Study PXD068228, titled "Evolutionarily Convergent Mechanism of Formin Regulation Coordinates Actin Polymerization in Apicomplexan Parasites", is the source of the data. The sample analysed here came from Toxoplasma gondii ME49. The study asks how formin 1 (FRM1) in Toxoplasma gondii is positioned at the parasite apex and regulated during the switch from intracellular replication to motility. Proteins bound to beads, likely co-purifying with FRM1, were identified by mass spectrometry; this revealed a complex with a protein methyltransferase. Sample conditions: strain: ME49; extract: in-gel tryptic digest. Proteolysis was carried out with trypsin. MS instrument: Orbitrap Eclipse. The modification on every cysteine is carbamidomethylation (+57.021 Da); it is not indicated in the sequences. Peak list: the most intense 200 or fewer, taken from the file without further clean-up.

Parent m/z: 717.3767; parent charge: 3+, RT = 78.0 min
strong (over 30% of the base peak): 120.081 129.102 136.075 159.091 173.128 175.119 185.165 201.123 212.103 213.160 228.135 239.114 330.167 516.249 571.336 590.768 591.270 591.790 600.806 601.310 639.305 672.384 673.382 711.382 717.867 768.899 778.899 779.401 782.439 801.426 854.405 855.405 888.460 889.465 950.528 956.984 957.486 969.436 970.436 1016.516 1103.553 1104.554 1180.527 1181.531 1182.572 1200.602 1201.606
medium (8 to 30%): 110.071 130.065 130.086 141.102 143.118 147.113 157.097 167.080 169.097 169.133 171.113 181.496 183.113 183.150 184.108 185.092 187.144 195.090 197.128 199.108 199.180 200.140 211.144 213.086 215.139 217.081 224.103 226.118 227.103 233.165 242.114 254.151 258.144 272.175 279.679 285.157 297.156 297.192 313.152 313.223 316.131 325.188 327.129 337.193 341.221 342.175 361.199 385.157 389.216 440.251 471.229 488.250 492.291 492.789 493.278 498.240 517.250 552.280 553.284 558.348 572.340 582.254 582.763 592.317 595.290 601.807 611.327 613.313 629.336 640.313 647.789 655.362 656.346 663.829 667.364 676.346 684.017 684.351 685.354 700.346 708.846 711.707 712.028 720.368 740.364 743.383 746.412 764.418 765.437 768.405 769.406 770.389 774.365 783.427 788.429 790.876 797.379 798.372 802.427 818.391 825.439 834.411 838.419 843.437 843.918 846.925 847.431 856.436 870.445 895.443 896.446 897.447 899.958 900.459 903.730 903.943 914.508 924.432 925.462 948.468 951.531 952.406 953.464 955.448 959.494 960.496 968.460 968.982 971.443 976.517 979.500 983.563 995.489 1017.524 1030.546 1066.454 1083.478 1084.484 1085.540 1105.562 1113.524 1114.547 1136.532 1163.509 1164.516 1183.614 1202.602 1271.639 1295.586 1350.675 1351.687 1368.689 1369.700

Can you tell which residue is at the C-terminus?
Arginine, i.e. R.

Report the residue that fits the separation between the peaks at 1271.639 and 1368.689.
Delta = 97.050; match: proline (P) (residue mass 97.053).

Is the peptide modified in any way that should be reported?
No modifications to list.

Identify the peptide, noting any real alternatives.
1. VLGSTPVGAPAPSGASETPLWR | 0.99

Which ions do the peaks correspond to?
159.091 W immonium, 175.119 y1, 185.165 a2, 213.160 b2, 224.103 int(PSG-18), 226.118 int(GAP), 228.135 int(VGA), 242.114 int(PSG), 254.151 int(PVG), 258.144 int(LGS), 297.156 int(GAPA), 313.152 int(APSG), 325.188 int(PVGA), 361.199 y2, 440.251 b5-18, 493.278 int(PVGAPA), 552.280 y10^2, 571.336 y4, 572.340 y4+i, 600.806 y11^2, 601.310 y11^2+i, 601.807 y11^2+2i, 655.362 y5-17, 672.384 y5, 673.382 y5+i, 711.382 precursor-18^3, 711.707 precursor-17^3, 720.368 y14^2, 740.364 y15-17^2, 782.439 b9, 801.426 y6, 802.427 y6+i, 838.419 y17-17^2, 870.445 y7-18, 888.460 y7, 889.465 y7+i, 950.528 b11, 951.531 b11+i, 959.494 y8, 960.496 y8+i, 1016.516 y9, 1017.524 y9+i, 1085.540 y10-18, 1103.553 y10, 1104.554 y10+i, 1105.562 y10+2i, 1200.602 y11, 1201.606 y11+i, 1202.602 y11+2i, 1271.639 y12, 1350.675 y13-18, 1351.687 y13-18+i, 1368.689 y13, 1369.700 y13+i

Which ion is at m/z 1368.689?
The ion observed at m/z 1368.689 is y13. It represents the last 13 residues (PAPSGASETPLWR), charge 1+.

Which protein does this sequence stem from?
PCI domain-containing protein (TGME49_292220, S8G8Q2), residues 195 to 216.

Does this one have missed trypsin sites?
It has none.

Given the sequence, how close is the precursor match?
That is an error of -3.9 ppm, since the calculated m/z is 717.3795.